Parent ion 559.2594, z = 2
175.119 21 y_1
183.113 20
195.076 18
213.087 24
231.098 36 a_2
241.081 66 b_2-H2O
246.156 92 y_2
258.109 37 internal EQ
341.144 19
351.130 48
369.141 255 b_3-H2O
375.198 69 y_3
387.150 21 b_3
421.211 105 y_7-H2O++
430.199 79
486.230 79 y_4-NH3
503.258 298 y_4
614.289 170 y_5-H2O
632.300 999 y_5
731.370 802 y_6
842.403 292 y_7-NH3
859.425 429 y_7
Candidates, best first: {"EEQVEQEAR": "secure"}
Theoretical neutral mass: 1116.5047 Da; Matched intensity: 95%; Backbone bonds with an ion: 7 of 8; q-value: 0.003; From protein: Myosin-11 (MYH11, P35749); Location: 1827-1835; Protein's organism: Homo sapiens; Specificity: one end was not made by the enzyme

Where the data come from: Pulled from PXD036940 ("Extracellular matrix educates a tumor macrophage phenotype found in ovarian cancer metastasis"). Taxonomy: Homo sapiens. Sample conditions: clinical group: ovarian cancer metastasis; extract: ECM enrichment, urea solubilization, trypsin digest. Digestion of the proteins employed trypsin. Run on Q Exactive.